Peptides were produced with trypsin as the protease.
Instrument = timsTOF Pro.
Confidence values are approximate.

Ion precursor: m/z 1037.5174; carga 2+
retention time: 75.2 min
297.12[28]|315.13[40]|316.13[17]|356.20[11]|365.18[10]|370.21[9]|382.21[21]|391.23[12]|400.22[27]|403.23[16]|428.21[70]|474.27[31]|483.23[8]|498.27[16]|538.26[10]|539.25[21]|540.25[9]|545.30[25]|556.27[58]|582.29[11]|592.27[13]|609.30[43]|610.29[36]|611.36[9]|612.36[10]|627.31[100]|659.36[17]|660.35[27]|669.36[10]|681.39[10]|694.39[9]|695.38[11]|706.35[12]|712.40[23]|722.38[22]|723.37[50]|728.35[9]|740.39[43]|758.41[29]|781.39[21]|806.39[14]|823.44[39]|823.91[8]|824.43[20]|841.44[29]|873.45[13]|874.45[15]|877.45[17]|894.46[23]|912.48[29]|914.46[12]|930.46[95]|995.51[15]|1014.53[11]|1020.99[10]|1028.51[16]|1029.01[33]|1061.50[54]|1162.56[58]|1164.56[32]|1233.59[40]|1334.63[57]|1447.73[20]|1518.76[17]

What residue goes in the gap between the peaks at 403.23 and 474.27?
The interval measures 71.04 and matches alanine (A), residue mass 71.04.

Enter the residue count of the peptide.
20 residues long.

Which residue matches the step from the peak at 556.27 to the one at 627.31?
The step is 71.04; alanine (A) has residue mass 71.04 and matches it.

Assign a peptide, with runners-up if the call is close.
EANLQALTATMGDVNAAVER, probability 99%

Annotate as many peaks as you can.
- y3, 403.23
- y4, 474.27
- y5, 545.30
- y6, 659.36
- y7, 758.41
- y8, 873.45
- y9, 930.46
- y10, 1061.50
- y11, 1162.56
- y12, 1233.59
- y13, 1334.63
- y14, 1447.73
- y15, 1518.76
- y16^2+, 823.91
- b3, 315.13
- b4, 428.21
- b5, 556.27
- b6, 627.31
- b7, 740.39
- b8, 841.44
- b9, 912.48
- b3-H2O, 297.12
- b5-H2O, 538.26
- b5-NH3, 539.25
- b6-H2O, 609.30
- b6-NH3, 610.29
- b7-H2O, 722.38
- b7-NH3, 723.37
- b8-H2O, 823.44
- b8-NH3, 824.43
- b9-H2O, 894.46
- b10-H2O, 995.51
- a4, 400.22
- a7, 712.40
- parent-H2O^2+, 1028.51
- parent-NH3^2+, 1029.01

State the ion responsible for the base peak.
The peak at m/z 627.31 is b6: the first 6 residues (EANLQA), charge 1+.

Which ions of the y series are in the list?
y3, y4, y5, y6, y7, y8, y9, y10, y11, y12, y13, y14, y15 and y16.